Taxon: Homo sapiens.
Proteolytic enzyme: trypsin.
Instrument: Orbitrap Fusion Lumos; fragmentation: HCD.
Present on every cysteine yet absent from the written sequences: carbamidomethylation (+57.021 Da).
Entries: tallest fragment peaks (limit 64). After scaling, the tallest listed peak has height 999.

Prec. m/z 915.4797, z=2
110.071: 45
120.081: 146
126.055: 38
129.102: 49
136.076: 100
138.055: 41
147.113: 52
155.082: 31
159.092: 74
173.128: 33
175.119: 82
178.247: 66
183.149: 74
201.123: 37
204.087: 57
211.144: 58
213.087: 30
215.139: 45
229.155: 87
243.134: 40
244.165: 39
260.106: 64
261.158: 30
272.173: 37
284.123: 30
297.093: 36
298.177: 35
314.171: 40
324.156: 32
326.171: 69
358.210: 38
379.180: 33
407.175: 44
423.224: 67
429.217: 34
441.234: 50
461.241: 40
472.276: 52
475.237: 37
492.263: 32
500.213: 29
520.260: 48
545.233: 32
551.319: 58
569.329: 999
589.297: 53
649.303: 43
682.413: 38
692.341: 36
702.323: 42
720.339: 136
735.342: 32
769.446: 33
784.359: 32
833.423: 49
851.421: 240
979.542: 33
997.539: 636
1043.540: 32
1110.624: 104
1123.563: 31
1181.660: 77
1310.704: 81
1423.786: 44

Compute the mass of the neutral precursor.
Multiplying (m/z − 1.00728) by 2 gives a neutral mass of 1828.945 Da.

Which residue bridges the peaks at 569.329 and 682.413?
Taking the difference yields 113.084, in agreement with leucine or isoleucine (L/I), residue mass 113.084.

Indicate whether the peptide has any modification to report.
No.

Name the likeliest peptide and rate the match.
{"GAMFLEAIPMSIPPEVK": "confident"}

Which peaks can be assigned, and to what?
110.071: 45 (?)
120.081: 146 (imm(F))
126.055: 38 (?)
129.102: 49 (y_1-H2O)
136.076: 100 (?)
138.055: 41 (?)
147.113: 52 (y_1)
155.082: 31 (?)
159.092: 74 (?)
173.128: 33 (internal-SI-CO)
175.119: 82 (?)
178.247: 66 (?)
183.149: 74 (internal-IP-CO)
201.123: 37 (internal-SI)
204.087: 57 (?)
211.144: 58 (internal-IP)
213.087: 30 (?)
215.139: 45 (internal-LE-CO)
229.155: 87 (y_2-NH3)
243.134: 40 (internal-LE)
244.165: 39 (?)
260.106: 64 (b_3)
261.158: 30 (internal-FL)
272.173: 37 (?)
284.123: 30 (?)
297.093: 36 (?)
298.177: 35 (internal-SIP)
314.171: 40 (internal-LEA)
324.156: 32 (internal-PPE)
326.171: 69 (internal-PEV)
358.210: 38 (?)
379.180: 33 (a_4)
407.175: 44 (b_4)
423.224: 67 (internal-PPEV)
429.217: 34 (internal-IPMS)
441.234: 50 (?)
461.241: 40 (internal-FLEA)
472.276: 52 (y_4)
475.237: 37 (?)
492.263: 32 (a_5)
500.213: 29 (?)
520.260: 48 (b_5)
545.233: 32 (?)
551.319: 58 (y_5-H2O)
569.329: 999 (y_5)
589.297: 53 (?)
649.303: 43 (b_6)
682.413: 38 (y_6)
692.341: 36 (a_7)
702.323: 42 (b_7-H2O)
720.339: 136 (b_7)
735.342: 32 (?)
769.446: 33 (y_7)
784.359: 32 (?)
833.423: 49 (b_8)
851.421: 240 (?)
979.542: 33 (?)
997.539: 636 (y_9)
1043.540: 32 (?)
1110.624: 104 (y_10)
1123.563: 31 (?)
1181.660: 77 (y_11)
1310.704: 81 (y_12)
1423.786: 44 (y_13)

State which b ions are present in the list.
b3, b4, b5, b6, b7 and b8.

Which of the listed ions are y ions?
y1, y4, y5, y6, y7, y9, y10, y11, y12 and y13.